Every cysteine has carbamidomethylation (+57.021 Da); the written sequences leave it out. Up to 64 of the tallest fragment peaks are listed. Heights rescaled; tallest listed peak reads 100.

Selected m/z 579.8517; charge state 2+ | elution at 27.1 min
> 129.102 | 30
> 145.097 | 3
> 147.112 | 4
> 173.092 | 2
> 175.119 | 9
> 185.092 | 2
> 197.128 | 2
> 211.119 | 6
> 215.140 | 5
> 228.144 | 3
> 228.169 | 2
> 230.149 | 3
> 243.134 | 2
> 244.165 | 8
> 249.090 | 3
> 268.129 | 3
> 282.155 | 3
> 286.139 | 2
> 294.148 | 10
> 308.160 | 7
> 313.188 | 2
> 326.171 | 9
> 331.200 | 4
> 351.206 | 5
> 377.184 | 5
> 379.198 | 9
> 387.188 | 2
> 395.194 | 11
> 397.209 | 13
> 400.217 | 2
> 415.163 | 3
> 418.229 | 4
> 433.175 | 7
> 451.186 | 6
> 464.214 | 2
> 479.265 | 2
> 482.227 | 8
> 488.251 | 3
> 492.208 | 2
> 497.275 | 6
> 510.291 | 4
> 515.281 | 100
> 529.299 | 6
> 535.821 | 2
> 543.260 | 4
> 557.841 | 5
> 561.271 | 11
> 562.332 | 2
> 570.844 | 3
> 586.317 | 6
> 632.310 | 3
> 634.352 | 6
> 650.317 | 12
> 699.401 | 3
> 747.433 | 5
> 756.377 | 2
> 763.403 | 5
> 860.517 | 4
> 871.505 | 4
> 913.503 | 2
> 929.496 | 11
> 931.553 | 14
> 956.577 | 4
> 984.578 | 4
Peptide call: ARALLTTGSLR
P(correct): 90%
Lower-ranked matches: none
PTMs: none; Calculated monoisotopic mass: 1157.6881 Da; Error: +0.7 ppm; Cleavages seen: 6 of 10; Stretches of unproven order: A1-R2, T6-S9
Fragment ions:
931.553  y9+
175.119  y1+
211.119  b2-NH3+
634.352  y6+
747.433  y7+
860.517  y8+
871.505  b9+
984.578  b10+
570.844  precursor-H2O++
228.144  b2+
282.155  b3-NH3+
535.821  y10-NH3++

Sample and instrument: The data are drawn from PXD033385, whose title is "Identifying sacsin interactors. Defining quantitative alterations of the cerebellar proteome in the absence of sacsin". Species listed for the study: Homo sapiens and Mus musculus. Conditions of this sample: strain: C57BL/6; material: cerebellum; genotype: wild type; extract: whole tissue lysate (8 M urea); method: Orbitrap Exploris 480. The peptides come from proteins digested with trypsin. Dissociation method: HCD.